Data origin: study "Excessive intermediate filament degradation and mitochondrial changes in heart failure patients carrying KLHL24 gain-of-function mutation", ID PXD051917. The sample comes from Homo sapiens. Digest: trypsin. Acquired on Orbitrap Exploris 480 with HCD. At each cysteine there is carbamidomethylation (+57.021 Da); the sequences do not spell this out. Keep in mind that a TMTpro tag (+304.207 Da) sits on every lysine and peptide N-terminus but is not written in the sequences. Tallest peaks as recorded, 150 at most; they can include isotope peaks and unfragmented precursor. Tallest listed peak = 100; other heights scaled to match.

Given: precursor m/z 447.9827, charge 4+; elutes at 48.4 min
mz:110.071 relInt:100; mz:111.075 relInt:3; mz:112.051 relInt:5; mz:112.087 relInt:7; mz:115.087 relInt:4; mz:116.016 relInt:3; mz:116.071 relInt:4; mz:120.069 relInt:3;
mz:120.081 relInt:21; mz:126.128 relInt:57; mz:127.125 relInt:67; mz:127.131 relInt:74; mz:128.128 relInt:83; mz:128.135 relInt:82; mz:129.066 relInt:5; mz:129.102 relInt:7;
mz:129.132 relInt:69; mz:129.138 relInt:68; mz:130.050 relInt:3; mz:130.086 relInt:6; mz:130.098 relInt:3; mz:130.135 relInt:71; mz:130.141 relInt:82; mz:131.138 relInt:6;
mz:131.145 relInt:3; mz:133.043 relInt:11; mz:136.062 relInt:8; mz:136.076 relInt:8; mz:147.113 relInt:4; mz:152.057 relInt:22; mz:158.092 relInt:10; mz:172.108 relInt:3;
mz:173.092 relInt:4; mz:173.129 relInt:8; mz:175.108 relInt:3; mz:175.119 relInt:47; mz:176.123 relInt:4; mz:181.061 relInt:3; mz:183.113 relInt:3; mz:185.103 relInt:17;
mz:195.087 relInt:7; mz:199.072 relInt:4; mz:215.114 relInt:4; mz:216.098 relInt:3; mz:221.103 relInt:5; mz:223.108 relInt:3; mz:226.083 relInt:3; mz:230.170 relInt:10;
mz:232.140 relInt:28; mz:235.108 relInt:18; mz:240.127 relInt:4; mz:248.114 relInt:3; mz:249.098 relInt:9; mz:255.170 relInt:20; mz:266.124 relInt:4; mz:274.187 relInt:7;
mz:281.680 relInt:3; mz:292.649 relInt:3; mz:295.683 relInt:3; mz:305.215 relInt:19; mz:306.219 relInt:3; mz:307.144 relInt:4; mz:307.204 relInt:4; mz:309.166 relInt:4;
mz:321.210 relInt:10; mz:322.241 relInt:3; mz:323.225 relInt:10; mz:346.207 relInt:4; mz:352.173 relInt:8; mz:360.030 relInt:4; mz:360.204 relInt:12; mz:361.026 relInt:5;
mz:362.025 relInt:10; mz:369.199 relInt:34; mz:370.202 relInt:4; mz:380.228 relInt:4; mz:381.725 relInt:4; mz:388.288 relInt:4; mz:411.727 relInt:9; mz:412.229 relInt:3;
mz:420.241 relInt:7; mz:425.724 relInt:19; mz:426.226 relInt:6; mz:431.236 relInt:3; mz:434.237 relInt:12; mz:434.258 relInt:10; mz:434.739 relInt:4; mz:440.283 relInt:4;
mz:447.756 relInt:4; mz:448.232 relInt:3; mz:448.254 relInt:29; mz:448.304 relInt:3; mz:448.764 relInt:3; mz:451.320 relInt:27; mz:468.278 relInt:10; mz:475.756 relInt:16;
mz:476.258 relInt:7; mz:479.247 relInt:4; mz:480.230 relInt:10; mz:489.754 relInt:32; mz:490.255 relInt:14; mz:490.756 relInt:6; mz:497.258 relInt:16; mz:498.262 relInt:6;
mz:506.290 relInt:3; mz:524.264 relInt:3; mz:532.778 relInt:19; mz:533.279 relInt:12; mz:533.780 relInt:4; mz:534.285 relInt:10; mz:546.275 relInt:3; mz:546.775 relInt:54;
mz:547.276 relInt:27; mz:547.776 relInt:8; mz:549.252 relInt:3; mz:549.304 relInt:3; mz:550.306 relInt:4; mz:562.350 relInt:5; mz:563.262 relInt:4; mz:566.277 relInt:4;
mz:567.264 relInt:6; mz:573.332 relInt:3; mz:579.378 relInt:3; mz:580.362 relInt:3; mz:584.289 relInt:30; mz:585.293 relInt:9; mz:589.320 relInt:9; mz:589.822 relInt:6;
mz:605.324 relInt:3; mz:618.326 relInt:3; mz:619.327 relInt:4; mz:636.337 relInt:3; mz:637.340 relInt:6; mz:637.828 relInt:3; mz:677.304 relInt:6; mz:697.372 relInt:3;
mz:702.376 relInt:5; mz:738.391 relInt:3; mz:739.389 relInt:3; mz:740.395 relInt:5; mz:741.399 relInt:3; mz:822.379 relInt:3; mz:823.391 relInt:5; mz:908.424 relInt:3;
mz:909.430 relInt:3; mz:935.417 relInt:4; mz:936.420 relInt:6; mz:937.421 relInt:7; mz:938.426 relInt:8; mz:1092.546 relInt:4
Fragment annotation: 110.07 H immonium; 111.08 H immonium iso1; 112.09 R-NH3 immonium; 126.13 tag reporter; 127.13 tag reporter; 127.13 tag reporter; 128.13 tag reporter; 128.14 tag reporter; 129.13 tag reporter; 129.14 tag reporter; 130.14 tag reporter; 130.14 tag reporter; 131.14 tag reporter; 131.15 tag reporter; 158.09 y1-NH3+; 175.12 y1+; 176.12 y1+ iso1; 185.10 y3++; 195.09 internal HG; 215.11 y2-NH3+; 216.10 internal SQ; 232.14 y2+; 266.12 internal QH; 292.65 y5++; 295.68 b2++; 305.22 tag ion; 306.22 tag ion iso1; 352.17 y3-NH3+; 360.20 b3++; 369.20 y3+; 370.20 y3+ iso1; 425.72 b4++; 426.23 b4++ iso1; 434.26 b1+; 479.25 y4-H2O+; 480.23 y4-NH3+; 489.75 b5++; 490.26 b5++ iso1; 490.76 b5++ iso2; 497.26 y4+; 498.26 y4+ iso1; 546.78 b6++; 547.28 b6++ iso1; 547.78 b6++ iso2; 566.28 y5-H2O+; 567.26 y5-NH3+; 573.33 b2-NH3+; 584.29 y5+; 585.29 y5+ iso1; 637.83 b8-H2O++; 697.37 y6+; 702.38 b3-NH3+; 1092.55 b6+
Ranked matches:
1. EREMQNLSQHGR, very strong, 99%
Precursor error: -0.3 ppm | Explained intensity: 67% | Measured neutral mass: 1787.902 Da | Residues whose order the peaks leave open: none